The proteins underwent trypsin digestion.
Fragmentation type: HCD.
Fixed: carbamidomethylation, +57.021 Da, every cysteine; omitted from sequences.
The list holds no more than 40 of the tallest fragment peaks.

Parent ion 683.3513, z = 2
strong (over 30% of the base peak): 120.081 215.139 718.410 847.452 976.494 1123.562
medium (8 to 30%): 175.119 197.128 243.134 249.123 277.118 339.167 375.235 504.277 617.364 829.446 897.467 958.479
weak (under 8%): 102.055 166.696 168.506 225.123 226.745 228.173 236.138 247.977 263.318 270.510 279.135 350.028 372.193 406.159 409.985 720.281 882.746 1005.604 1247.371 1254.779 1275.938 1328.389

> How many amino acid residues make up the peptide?
A total of 11 residues.

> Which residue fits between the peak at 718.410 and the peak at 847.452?
The separation is 129.042, consistent with glutamate (E) at residue mass 129.043.

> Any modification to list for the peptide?
Yes, list deamidation on Q4.

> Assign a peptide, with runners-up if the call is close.
ELFQ[Deamidated]ETLESLR - 0.99

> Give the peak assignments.
102.06 (a1) | 120.08 (immonium F) | 175.12 (y1) | 215.14 (a2) | 225.12 (b2-H2O) | 243.13 (b2) | 249.12 (int FQ[Deamidated]-CO) | 277.12 (int FQ[Deamidated]) | 372.19 (b3-H2O) | 375.24 (y3) | 406.16 (int FQ[Deamidated]E) | 504.28 (y4) | 617.36 (y5) | 718.41 (y6) | 829.45 (y7-H2O) | 847.45 (y7) | 958.48 (y8-H2O) | 976.49 (y8) | 1123.56 (y9)

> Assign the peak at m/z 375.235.
The m/z 375.235 peak is y3, meaning the last 3 residues (SLR), charge 1+.

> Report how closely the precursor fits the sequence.
Against the calculated m/z of 683.3485, the error is +4.2 ppm.

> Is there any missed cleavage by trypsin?
No missed sites.

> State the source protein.
Myosin-14 (MYH14, Q7Z406), residues 343 to 353.